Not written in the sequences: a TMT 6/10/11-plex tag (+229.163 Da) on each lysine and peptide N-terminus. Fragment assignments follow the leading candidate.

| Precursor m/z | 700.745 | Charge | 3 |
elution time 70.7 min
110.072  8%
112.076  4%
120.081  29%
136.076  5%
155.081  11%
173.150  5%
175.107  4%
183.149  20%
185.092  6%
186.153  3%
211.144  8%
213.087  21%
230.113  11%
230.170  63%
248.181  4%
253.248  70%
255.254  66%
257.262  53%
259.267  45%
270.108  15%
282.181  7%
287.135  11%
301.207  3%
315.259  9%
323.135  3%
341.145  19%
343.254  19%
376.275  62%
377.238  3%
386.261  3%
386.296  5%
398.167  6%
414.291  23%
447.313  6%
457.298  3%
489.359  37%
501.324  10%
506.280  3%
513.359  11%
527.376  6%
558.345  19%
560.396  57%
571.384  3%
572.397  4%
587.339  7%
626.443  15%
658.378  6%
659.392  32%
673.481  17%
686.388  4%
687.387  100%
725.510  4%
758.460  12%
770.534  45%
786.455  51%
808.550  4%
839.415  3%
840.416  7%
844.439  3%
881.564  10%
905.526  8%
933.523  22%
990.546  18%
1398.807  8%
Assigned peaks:
| m/z | ion |
|---|---|
| 687.387 | b(5) |
| 230.170 | intact tag |
| 376.275 | y(1) |
| 560.396 | y(3) |
| 786.455 | b(6) |
| 770.534 | y(5) |
| 489.359 | y(2) |
| 659.392 | a(5) |
| 120.081 | Imm-F |
| 414.291 | b(2) |
| 933.523 | b(7) |
| 213.087 | internal-PD |
| 183.149 | internal-PI-28 |
| 343.254 | b(1) |
| 341.145 | internal-PDQ |
| 558.345 | b(4) |
| 990.546 | b(8) |
| 673.481 | y(4) |
| 270.108 | internal-GPD |
| 758.460 | a(6) |
| 155.081 | internal-GP |
| 501.324 | b(3) |
| 881.564 | y(6)-17 |
| 315.259 | a(1) |
| 211.144 | internal-PI |
| 905.526 | a(7) |
| 282.181 | internal-PIA |
| 185.092 | internal-PD-28 |
| 398.167 | internal-GPDQ |
| 386.296 | a(2) |
Proposed sequence: LASGEVFGPDQPIALK
Assignment confidence: 99%
Modified residues: only the fixed ones | Elemental formula: C91[13C]8H160N20[15N]2O27 | Monoisotopic mass: 2099.2032 Da | Residues the ladder does not order: P9-Q11

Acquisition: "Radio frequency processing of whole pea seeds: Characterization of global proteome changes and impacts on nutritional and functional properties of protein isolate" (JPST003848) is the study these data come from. Taxonomy: Lathyrus oleraceus subsp. oleraceus. Recorded for this sample: material: seed protein isolate. Proteins were cut into peptides with trypsin. Acquisition instrument: Q Exactive.